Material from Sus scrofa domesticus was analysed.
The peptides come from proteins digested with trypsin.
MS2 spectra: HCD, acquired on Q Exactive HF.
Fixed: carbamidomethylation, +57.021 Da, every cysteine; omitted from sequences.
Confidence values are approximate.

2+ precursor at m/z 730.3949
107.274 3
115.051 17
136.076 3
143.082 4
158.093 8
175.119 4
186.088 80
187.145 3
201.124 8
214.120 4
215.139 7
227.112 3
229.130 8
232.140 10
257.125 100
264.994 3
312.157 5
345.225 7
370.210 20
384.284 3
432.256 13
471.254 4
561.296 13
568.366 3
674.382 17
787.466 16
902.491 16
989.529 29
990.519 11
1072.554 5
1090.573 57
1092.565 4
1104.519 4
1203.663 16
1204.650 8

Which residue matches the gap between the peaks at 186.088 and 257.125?
The residue mass of alanine (A) is 71.037, which matches the gap of 71.037.

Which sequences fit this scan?
[Carbamyl]-AAAITSDILESLGR
Certainty: probable, 90%

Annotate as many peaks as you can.
b1 (115.05), int AA (143.08), a2 (158.09), y1 (175.12), b2 (186.09), int IT-CO (187.15), int SL (201.12), int IT (215.14), a3 (229.13), y2 (232.14), b3 (257.13), y3 (345.23), b4 (370.21), y4 (432.26), b5 (471.25), y5 (561.30), y6 (674.38), y7 (787.47), y8 (902.49), y9 (989.53), y10-H2O (1072.55), y10 (1090.57), y11 (1203.66)

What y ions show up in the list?
y1, y2, y3, y4, y5, y6, y7, y8, y9, y10 and y11.

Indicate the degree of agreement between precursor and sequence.
The mass error is +5.1 ppm, as the calculated m/z is 730.3912.